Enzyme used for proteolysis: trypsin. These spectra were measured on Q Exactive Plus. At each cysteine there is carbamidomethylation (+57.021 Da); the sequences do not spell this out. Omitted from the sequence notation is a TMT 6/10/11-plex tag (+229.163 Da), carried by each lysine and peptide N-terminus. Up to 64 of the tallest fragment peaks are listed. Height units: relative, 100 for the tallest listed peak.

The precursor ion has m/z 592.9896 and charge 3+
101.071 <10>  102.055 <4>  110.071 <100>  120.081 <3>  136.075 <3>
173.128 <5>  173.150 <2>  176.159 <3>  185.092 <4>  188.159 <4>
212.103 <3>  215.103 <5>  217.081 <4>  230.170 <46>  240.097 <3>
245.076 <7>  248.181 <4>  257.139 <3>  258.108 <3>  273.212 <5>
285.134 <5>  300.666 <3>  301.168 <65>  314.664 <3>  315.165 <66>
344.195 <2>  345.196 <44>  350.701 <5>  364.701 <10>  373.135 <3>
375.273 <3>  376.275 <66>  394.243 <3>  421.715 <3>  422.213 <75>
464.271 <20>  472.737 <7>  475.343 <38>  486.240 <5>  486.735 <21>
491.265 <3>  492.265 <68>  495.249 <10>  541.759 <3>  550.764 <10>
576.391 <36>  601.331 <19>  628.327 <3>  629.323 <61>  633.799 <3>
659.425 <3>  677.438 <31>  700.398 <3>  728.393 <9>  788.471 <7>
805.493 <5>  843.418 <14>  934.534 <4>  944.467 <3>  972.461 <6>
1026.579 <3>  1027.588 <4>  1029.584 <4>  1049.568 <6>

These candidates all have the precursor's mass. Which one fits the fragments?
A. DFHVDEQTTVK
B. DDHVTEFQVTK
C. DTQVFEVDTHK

Result: A, DFHVDEQTTVK.

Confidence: confident
Annotated peaks:
imm(H)	110.071
b(5)++	422.213
b(2)	492.265
y(1)	376.275
b(3)++	315.165
b(3)	629.323
whole tag	230.170
b(1)	345.196
y(2)	475.343
y(3)	576.391
y(4)	677.438
b(6)++	486.735
a(2)	464.271
a(3)	601.331
b(5)	843.418
b(7)++	550.764
b(4)++	364.701
imm(Q)	101.071
b(4)	728.393
y(5)-NH3	788.471
int. DE	245.076
b(6)	972.461
y(7)	1049.568
int. VD	215.103
int. FH	285.134
y(5)	805.493
int. DE-CO	217.081
imm(E)	102.055
y(6)	934.534
int. EQ-H2O	240.097
y(4)-H2O	659.425
int. EQ	258.108
int. DEQ	373.135
a(4)	700.398
b(7)-H2O++	541.759
int. FH-CO	257.139
y(5)-H2O++	394.243
imm(F)	120.081
a(6)	944.467